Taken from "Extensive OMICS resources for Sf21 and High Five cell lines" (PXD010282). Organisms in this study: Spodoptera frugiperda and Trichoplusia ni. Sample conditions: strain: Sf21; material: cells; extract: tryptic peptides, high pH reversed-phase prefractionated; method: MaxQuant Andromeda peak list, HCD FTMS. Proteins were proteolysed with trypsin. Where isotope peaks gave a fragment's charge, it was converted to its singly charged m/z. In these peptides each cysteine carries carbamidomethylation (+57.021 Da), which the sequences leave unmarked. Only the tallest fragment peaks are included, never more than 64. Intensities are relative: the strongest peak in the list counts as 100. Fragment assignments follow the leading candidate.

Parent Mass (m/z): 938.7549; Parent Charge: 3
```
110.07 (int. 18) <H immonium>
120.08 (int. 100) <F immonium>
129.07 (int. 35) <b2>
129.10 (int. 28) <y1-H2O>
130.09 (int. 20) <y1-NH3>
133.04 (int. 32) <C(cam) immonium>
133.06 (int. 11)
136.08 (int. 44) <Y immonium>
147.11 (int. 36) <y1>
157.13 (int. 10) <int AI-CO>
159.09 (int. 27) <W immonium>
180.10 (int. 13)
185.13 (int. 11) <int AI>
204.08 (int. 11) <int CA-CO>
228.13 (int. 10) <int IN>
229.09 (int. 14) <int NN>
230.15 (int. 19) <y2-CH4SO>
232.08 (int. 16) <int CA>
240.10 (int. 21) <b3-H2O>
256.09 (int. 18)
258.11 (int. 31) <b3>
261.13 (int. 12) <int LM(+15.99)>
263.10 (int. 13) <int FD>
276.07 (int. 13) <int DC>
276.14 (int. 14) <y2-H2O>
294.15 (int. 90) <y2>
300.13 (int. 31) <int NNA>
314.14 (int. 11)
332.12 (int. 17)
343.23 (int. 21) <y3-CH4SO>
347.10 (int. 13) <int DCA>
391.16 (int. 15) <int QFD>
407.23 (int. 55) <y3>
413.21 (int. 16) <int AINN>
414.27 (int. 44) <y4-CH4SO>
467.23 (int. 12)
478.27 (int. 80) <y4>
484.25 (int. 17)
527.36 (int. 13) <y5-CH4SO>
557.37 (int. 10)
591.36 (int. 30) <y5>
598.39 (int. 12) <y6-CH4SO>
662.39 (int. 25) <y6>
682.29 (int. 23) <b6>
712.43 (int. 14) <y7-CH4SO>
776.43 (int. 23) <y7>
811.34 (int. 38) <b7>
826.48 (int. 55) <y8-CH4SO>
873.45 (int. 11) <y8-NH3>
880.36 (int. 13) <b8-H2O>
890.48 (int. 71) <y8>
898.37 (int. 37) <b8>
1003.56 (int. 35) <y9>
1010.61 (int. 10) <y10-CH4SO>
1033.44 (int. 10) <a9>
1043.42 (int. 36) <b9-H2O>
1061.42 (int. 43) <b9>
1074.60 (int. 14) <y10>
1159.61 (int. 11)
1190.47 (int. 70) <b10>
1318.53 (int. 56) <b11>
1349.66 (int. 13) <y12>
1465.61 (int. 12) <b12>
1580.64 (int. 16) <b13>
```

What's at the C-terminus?
Lysine, i.e. K.

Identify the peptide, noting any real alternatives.
GAEWTHESYEQFDCAINNALALM(+15.99)K
Assignment confidence: firm, 99%

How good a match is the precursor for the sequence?
The computed m/z is 938.7548; the error is therefore +0.1 ppm.

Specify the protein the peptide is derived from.
SFRICE_005946 (SFRICE_005946, A0A2H1VB58, Spodoptera frugiperda), residues 570 to 593 (shared; other genes: 1).

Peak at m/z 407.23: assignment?
That peak, m/z 407.23, is y3: the last 3 residues (LMK), charge 1+.